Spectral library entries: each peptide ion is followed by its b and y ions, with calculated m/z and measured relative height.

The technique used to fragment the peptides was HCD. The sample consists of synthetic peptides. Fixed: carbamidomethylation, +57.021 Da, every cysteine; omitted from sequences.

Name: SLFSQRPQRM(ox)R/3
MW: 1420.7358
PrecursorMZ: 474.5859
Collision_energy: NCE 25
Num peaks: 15
175.119 31 y1
201.123 248 b2
348.192 23 b3
352.187 22 y5++
360.195 7 b6++
430.238 13 y6++
435.224 6 b4
494.267 47 y7++
537.783 290 y8++
550.802 11 b9++
611.317 999 y9++
624.319 20 b10++
667.859 12 y10++
703.367 9 y5
719.383 9 b6

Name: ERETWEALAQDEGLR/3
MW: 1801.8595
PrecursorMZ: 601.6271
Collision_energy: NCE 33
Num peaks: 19
175.119 560 y1
288.203 45 y2
345.224 195 y3
359.180 65 y6++
416.185 116 b6++
451.704 162 b7++
474.267 399 y4
508.246 39 b8++
516.241 89 b4
589.294 541 y5
702.321 194 b5
717.353 675 y6
788.390 999 y7
831.363 454 b6
901.474 210 y8
902.400 916 b7
972.511 139 y9
1015.484 193 b8
1086.521 97 b9

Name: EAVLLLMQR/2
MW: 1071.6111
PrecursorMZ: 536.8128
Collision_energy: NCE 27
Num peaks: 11
175.119 235 y1
201.087 374 b2
300.155 256 b3
303.178 153 y2
413.239 133 b4
434.218 521 y3
526.324 122 b5
547.302 999 y4
660.386 978 y5
773.470 760 y6
872.539 208 y7

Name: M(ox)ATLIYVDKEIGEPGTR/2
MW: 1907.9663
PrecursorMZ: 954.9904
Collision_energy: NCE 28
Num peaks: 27
175.119 40 y1
219.080 233 b2
320.127 168 b3
430.241 506 y4
433.212 192 b4
546.296 163 b5
559.283 38 y5
616.305 230 y6
682.346 170 y12++
709.359 41 b6
729.389 176 y7
738.888 118 y13++
795.430 137 y14++
808.427 40 b7
845.954 200 y15++
858.432 197 y8
881.473 54 y16++
923.454 138 b8
986.527 296 y9
1101.553 432 y10
1180.592 61 b10
1200.622 420 y11
1363.685 999 y12
1476.769 409 y13
1479.740 80 b13
1589.853 115 y14
1690.901 49 y15